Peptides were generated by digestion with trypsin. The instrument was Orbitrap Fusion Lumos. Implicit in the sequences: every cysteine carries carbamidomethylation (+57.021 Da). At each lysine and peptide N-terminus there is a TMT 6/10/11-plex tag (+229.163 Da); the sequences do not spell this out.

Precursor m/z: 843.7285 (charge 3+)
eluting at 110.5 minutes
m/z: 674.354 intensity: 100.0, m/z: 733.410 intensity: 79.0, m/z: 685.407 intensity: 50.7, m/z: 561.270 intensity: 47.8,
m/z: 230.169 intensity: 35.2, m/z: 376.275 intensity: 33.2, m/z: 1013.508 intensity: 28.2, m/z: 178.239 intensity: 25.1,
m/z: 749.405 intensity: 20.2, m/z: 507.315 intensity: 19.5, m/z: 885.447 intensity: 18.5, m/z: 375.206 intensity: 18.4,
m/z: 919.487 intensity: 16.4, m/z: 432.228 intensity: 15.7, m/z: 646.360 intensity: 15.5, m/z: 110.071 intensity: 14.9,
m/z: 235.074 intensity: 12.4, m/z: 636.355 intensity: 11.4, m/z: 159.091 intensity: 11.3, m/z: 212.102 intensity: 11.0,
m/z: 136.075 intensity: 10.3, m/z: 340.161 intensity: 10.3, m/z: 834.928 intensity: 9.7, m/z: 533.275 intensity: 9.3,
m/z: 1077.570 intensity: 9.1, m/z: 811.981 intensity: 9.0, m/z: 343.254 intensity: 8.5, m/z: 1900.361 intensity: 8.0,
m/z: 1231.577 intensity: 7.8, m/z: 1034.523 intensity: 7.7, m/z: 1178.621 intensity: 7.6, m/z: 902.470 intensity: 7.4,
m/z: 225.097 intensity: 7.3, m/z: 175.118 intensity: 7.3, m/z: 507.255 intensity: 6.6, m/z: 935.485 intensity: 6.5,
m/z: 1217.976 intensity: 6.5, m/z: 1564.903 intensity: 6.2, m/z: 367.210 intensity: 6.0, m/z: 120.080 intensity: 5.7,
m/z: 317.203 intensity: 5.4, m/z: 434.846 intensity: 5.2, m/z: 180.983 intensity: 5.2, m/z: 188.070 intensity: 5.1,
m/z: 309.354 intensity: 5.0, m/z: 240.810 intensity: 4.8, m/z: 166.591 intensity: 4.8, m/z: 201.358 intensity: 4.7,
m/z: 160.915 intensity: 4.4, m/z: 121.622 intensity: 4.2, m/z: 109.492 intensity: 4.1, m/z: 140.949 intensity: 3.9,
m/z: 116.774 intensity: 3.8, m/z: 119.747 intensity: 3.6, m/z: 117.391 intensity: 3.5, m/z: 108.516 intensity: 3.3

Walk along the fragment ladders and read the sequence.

The precursor sits at m/z 843.7285 with charge 3+, so the neutral mass is 2528.164 Da.

y-ion series, C-terminus onward, starting at 19.018 (water plus a proton):
y1 376.275: +357.257 = K(+229.16)
y2 507.315: +131.040 = M
y3 636.355: +129.040 = E
y4 733.410: +97.055 = P
y5 919.487: +186.077 = W
y6 1034.523: +115.036 = D
Intact peptide (MH+) less the final y ion: 1494.65 = an unresolved gap

b ladder, read from the N-terminal end, beginning with a proton (1.007):
b1 317.203: +316.196 = S with the terminal +229.16
b2 432.228: +115.025 = D
b3 561.270: +129.042 = E
b4 674.354: +113.084 = L/I
b6 885.447: +211.093 = tentatively N + P, order unknown
b7 1013.508: +128.061 = Q

From b 1013.508, y 1034.523 and the neutral mass: 482.15 = an unresolved gap

These singly charged ions give only part of the sequence: SDEL[211.093 Da]Q[482.15 Da]DWPEMK. L = Leu or Ile.

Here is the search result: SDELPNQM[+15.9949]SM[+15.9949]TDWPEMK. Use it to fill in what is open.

211.093 Da is PN, whose residues add up to 211.096.
482.15 Da is M[+15.9949]SM[+15.9949]T, whose residues add up to 482.151.
The peptide's calculated mass is 2528.164 Da.

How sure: very strong
Interpreted peaks:
- y1, 376.275
- y2, 507.315
- y3, 636.355
- y4, 733.410
- y4^2, 367.210
- y5, 919.487
- y6, 1034.523
- b1, 317.203
- b2, 432.228
- b3, 561.270
- b4, 674.354
- b6, 885.447
- b7, 1013.508
- y5-NH3, 902.470
- a3, 533.275
- a4, 646.360
- internal PN, 212.102
- internal M[+15.9949]S, 235.074
- internal PNQ, 340.161
- Imm-W, 159.091
- cleaved tag, 230.169